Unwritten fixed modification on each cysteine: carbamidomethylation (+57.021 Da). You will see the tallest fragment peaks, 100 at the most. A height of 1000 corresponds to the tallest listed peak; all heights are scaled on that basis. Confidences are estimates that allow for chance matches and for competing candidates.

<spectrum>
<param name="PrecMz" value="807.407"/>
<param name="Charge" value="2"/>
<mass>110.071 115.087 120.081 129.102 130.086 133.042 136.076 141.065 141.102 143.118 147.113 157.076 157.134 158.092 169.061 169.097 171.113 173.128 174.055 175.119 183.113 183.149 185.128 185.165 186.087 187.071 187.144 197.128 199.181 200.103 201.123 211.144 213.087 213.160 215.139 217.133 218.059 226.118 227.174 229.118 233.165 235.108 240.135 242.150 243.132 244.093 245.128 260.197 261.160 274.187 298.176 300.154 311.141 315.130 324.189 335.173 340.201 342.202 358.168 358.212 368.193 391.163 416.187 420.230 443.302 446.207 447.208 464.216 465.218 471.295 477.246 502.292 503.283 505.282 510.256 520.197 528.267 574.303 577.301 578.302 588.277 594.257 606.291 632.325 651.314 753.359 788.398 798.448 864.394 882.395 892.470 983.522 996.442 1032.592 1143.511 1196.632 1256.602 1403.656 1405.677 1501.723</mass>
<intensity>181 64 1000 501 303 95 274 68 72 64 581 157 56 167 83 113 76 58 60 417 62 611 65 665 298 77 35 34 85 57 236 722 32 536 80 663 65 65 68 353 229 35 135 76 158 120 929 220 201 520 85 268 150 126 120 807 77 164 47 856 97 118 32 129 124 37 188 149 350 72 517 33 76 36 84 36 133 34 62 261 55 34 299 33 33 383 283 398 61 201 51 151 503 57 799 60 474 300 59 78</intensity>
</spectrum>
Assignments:
147.113 → y1
260.197 → y2
420.230 → y3
477.246 → y4
606.291 → y5
753.359 → y6
882.395 → y7
996.442 → y8
1143.511 → y9
1256.602 → y10
1403.656 → y11
211.144 → b2
358.212 → b3
471.295 → b4
129.102 → y1-H2O
130.086 → y1-NH3
588.277 → y5-H2O
864.394 → y7-H2O
340.201 → b3-H2O
183.149 → a2
443.302 → a4
391.163 → internal FNE
505.282 → internal PFLF
120.081 → imm. F
133.042 → imm. C(cam)
Best match: LPFLFNEFEGCLK (prob. 99%)
Calculated mass: 1612.7960 Da
Neutral mass: 1612.799 Da
Stretches of unproven order: L1-P2

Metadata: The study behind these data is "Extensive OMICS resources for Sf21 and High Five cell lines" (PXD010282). Organisms in this study: Spodoptera frugiperda and Trichoplusia ni. Experimental condition: strain: Sf21; material: cells; extract: tryptic peptides, high pH reversed-phase prefractionated; method: MaxQuant Andromeda peak list, HCD FTMS. Digestion enzyme: trypsin. Processing: isotope clusters collapsed and converted to charge 1; other peaks left as measured.